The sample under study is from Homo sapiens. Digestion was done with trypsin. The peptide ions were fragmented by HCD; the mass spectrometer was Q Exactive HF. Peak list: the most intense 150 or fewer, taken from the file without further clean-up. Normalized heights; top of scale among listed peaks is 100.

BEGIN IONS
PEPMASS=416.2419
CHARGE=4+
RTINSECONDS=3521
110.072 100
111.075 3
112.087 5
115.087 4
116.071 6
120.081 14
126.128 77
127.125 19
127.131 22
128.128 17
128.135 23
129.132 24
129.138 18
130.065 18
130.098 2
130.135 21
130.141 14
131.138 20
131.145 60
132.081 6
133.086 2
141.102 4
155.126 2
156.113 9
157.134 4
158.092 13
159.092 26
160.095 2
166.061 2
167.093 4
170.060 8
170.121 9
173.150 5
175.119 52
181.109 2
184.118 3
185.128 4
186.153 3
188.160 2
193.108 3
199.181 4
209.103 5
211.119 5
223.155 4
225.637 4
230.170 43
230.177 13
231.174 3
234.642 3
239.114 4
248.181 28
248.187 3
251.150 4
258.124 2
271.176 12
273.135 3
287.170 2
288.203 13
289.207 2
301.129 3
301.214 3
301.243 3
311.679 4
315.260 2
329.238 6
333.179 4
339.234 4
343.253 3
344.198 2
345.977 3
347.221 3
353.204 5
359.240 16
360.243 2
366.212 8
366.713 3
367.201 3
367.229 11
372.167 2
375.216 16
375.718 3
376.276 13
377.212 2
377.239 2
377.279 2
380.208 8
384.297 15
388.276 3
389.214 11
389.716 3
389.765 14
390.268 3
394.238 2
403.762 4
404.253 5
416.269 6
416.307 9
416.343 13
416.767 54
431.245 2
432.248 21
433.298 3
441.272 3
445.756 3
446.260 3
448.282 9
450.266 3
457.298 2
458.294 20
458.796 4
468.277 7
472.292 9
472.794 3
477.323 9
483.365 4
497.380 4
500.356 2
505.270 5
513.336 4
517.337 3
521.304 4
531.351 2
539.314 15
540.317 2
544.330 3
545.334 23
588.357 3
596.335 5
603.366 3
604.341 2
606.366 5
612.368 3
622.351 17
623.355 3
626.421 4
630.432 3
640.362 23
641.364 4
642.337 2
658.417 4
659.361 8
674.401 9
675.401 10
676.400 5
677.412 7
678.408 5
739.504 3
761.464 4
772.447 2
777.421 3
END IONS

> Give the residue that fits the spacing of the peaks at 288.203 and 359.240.
Difference 71.037, in line with alanine (A) (residue mass 71.037).

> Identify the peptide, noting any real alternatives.
[TMT6plex]-HTATHLLNWALR [99%]

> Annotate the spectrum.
{"110.072": "immonium H", "111.075": "immonium H isotope", "112.087": "immonium R-NH3", "126.128": "reporter ion", "127.125": "reporter ion", "127.131": "reporter ion", "128.128": "reporter ion", "128.135": "reporter ion", "129.132": "reporter ion", "129.138": "reporter ion", "130.135": "reporter ion", "130.141": "reporter ion", "131.138": "reporter ion", "131.145": "reporter ion", "157.134": "internal AL-CO", "158.092": "y1-NH3", "159.092": "immonium W", "160.095": "immonium W isotope", "175.119": "y1", "184.118": "b1++", "185.128": "internal AL", "211.119": "internal TH-CO", "223.155": "internal HL-CO", "225.637": "b2-H2O++", "230.170": "tag ion", "231.174": "tag ion isotope", "234.642": "b2++", "239.114": "internal TH", "251.150": "internal HL", "258.124": "internal WA", "271.176": "y2-NH3", "273.135": "internal NW-CO", "288.203": "y2", "289.207": "y2 isotope", "301.129": "internal NW", "311.679": "b4-H2O++", "339.234": "a1", "359.240": "y3", "360.243": "y3 isotope", "367.229": "b1", "372.167": "internal NWA", "375.216": "y9+++", "380.208": "b5-H2O++", "389.214": "b5++", "389.716": "b5++ isotope", "445.756": "b6++", "446.260": "b6++ isotope", "450.266": "b2-H2O", "468.277": "b2", "521.304": "b3-H2O", "539.314": "b3", "540.317": "b3 isotope", "612.368": "a4", "622.351": "b4-H2O", "623.355": "b4-H2O isotope", "640.362": "b4", "641.364": "b4 isotope", "642.337": "y5-NH3", "659.361": "y5", "772.447": "y6", "777.421": "b5"}

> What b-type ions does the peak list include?
b1, b2, b3, b4, b5 and b6.

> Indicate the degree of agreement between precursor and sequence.
Expected m/z 416.2414; deviation +1.2 ppm.

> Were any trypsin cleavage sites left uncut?
Missed sites: 0.

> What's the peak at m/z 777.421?
Peak at m/z 777.421, assigned b5: the first 5 residues (HTATH), charge 1+.